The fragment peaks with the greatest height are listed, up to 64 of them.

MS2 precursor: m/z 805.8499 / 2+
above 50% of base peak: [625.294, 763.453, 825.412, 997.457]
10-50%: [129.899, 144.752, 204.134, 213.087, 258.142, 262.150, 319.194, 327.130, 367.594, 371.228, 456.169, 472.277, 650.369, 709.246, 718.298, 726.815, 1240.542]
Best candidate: SAPDNEGDSLSFESR - good
Modifications: none | Elemental formula: C65H99N19O29 | Calculated monoisotopic mass: 1609.6856 Da | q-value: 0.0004 | Source protein: Inhibitory regulator protein IRA1 (IRA1, P18963)
Peak assignments:
213.087 internal-PD
262.150 y2
327.130 internal-PDN
456.169 internal-PDNE
625.294 y5
718.298 y13-NH3++
726.815 y13++
825.412 y7
997.457 y9
1240.542 y11

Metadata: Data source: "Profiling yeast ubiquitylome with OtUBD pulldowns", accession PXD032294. This one is from Saccharomyces cerevisiae. Recorded for this sample: material: whole cell lysate, affinity pulldown eluate; medium: YPD; time: mid-exponential phase. Protein digestion was performed with trypsin. Instrument: Q Exactive.